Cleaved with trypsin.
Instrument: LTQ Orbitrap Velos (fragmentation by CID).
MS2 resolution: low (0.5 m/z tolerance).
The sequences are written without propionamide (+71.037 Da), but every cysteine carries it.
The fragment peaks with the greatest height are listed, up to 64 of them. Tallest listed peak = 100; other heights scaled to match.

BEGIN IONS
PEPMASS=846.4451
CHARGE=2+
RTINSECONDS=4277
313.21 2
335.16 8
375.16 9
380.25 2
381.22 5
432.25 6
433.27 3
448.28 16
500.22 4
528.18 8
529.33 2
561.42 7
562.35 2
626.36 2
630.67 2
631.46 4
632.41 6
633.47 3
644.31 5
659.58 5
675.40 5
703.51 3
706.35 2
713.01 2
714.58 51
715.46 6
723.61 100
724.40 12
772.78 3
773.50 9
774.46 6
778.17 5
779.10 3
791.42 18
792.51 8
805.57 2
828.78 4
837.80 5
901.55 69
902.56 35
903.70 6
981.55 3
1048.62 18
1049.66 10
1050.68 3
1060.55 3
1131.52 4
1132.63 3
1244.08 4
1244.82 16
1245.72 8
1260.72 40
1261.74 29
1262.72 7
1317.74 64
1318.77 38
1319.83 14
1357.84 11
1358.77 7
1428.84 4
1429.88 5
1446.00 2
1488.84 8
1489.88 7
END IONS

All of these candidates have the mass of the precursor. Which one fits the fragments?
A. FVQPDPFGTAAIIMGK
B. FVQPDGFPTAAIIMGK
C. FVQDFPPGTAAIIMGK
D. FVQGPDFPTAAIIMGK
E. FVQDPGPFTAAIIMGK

Final answer: D, FVQGPDFPTAAIIMGK. b and y ions matched: 16 for A, 20 for B, 17 for C, 24 for D and 18 for E.

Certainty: 0.99
Matched peaks:
m/z 335.16: y3
m/z 448.28: y4
m/z 561.42: y5
m/z 632.41: y6
m/z 703.51: y7
m/z 901.55: y9
m/z 1048.62: y10
m/z 1260.72: y12
m/z 1317.74: y13
m/z 659.58: y13(2+)
m/z 723.61: y14(2+)
m/z 375.16: b3
m/z 432.25: b4
m/z 529.33: b5
m/z 644.31: b6
m/z 791.42: b7
m/z 1060.55: b10
m/z 1131.52: b11
m/z 1244.82: b12
m/z 1357.84: b13
m/z 1488.84: b14
m/z 1428.84: y14-NH3
m/z 714.58: y14-H2O(2+)
m/z 626.36: b6-H2O
m/z 562.35: y5 iso1
m/z 633.47: y6 iso1
m/z 792.51: b7 iso1
m/z 902.56: y9 iso1
m/z 1049.66: y10 iso1
m/z 1132.63: b11 iso1
m/z 1245.72: b12 iso1
m/z 1261.74: y12 iso1
m/z 1318.77: y13 iso1
m/z 1358.77: b13 iso1
m/z 1489.88: b14 iso1